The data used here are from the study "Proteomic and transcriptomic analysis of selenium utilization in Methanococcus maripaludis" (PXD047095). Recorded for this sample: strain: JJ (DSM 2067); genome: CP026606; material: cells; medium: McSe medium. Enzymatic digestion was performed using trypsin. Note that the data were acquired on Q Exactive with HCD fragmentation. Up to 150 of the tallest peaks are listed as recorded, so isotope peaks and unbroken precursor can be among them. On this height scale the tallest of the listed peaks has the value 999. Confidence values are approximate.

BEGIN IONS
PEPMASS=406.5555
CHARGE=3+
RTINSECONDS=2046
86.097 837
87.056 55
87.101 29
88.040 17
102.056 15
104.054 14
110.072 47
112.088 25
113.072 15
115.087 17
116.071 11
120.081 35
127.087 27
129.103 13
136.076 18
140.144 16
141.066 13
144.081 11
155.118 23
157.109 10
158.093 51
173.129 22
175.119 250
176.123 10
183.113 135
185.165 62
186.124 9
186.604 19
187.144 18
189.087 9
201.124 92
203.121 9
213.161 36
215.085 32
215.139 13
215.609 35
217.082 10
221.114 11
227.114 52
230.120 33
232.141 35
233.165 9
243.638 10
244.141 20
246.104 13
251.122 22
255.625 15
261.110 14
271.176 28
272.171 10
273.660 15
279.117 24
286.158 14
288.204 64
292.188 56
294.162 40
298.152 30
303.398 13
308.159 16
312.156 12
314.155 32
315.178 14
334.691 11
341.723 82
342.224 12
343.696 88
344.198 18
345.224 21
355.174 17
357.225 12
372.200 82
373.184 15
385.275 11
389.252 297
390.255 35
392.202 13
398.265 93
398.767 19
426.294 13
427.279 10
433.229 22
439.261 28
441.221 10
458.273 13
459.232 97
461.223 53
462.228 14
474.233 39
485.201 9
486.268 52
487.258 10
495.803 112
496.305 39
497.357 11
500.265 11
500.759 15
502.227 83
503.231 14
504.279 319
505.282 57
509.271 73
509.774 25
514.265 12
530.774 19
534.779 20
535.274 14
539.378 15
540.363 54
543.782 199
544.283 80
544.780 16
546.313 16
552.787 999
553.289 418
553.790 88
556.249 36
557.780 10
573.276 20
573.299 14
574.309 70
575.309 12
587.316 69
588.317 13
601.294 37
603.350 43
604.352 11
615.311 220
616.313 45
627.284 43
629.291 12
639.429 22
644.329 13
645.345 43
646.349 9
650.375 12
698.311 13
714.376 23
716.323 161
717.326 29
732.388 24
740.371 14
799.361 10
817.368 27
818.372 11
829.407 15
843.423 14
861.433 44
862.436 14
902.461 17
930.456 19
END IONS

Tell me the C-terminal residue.
R (arginine).

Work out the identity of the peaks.
L/I immonium 86.097, L/I immonium M+1 87.101, D immonium 88.040, E immonium 102.056, R-NH3 immonium 112.088, y1-H2O 157.109, y1-NH3 158.093, a2 173.129, y1 175.119, y1 M+1 176.123, b2-H2O 183.113, y3-H2O 2+ 186.124, int(TL-CO) 187.144, int(DT-CO) 189.087, b2 201.124, int(TL) 215.139, int(DT) 217.082, b4 2+ 243.638, int(SR) 244.141, y2-NH3 271.176, y2 288.204, b5 2+ 308.159, int(SRE-H2O) 355.174, b3 357.225, int(SRE) 373.184, y3 389.252, y3 M+1 390.255, a4 458.273, b4 486.268, y8-H2O 2+ 500.265, y8-NH3 2+ 500.759, int(SREE) 502.227, int(SREE) M+1 503.231, y4 504.279, y4 M+1 505.282, y8 2+ 509.271, y8 2+ M+1 509.774, int(REEV) 514.265, y9-H2O 2+ 543.782, y9-H2O 2+ M+1 544.283, y9-H2O 2+ M+2 544.780, y9 2+ 552.787, y9 2+ M+1 553.289, y9 2+ M+2 553.790, a5 587.316, a5 M+1 588.317, y5 603.350, y5 M+1 604.352, b5 615.311, b5 M+1 616.313, b6 714.376, y6 732.388, b7 829.407, y7-H2O 843.423, y7 861.433, y7 M+1 862.436, a8 902.461, b8 930.456

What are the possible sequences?
ISREEVDTLR (0.99)